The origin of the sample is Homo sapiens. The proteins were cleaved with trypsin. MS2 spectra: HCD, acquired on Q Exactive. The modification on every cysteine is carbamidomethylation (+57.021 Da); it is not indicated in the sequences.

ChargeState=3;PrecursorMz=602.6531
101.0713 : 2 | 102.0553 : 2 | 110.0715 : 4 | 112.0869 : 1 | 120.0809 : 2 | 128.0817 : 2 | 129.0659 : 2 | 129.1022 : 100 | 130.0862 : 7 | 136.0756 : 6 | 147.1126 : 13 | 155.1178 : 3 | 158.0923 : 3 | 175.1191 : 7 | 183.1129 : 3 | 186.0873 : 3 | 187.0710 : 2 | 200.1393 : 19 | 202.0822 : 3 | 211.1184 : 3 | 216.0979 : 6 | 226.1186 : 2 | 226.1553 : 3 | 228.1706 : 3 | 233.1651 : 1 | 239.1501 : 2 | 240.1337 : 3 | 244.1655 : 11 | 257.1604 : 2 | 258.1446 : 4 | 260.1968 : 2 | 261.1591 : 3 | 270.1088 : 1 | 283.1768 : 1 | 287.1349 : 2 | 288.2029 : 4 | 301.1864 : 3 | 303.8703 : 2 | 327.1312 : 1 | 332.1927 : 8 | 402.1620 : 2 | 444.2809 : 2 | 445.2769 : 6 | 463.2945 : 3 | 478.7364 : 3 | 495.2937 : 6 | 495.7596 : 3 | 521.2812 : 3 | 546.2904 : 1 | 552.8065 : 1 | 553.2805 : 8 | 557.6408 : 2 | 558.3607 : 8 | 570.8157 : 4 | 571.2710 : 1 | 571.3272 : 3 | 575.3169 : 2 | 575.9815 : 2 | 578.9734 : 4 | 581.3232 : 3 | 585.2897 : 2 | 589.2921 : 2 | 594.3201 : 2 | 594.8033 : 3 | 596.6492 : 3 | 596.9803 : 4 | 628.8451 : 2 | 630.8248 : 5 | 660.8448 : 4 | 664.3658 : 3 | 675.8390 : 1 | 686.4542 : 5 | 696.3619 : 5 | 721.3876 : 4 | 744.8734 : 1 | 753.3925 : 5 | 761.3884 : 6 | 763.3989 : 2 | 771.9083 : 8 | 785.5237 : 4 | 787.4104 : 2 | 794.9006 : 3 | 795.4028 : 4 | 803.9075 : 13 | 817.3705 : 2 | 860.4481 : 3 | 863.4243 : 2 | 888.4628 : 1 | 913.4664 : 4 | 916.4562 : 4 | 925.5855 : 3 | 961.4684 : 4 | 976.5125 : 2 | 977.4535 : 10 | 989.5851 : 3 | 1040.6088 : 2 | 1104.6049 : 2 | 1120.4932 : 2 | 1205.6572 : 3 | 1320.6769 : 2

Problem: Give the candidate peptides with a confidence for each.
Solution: AKTNADTDGM(ox)VKILGQK
Match confidence: 99%

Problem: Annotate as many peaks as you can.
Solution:
y1 147.11
y3 332.19
y4 445.28
y5 558.36
y6 686.45
y7 785.52
y9 989.59
y9++ 495.29
y10 1104.60
y10++ 552.81
y11 1205.66
y12 1320.68
y12++ 660.84
y13++ 696.36
y15++ 803.91
y16+++ 578.97
b2 200.14
b3 301.19
b8 817.37
b11 1120.49
y1-H2O 129.10
y1-NH3 130.09
y2-H2O 257.16
y2-NH3 258.14
y9-CH4SO 925.59
y9-CH4SO++ 463.29
y10-CH4SO 1040.61
y11-H2O++ 594.32
y12-CH4SO++ 628.85
y13-CH4SO++ 664.37
y14-NH3++ 744.87
y15-CH4SO++ 771.91
y15-H2O++ 794.90
y15-NH3++ 795.40
b2-NH3 183.11
b3-H2O 283.18
p-CH4SO+++ 581.32
p-H2O+++ 596.65
p-NH3+++ 596.98
internal TNA 287.13
internal TNAD 402.16
imm. Q 101.07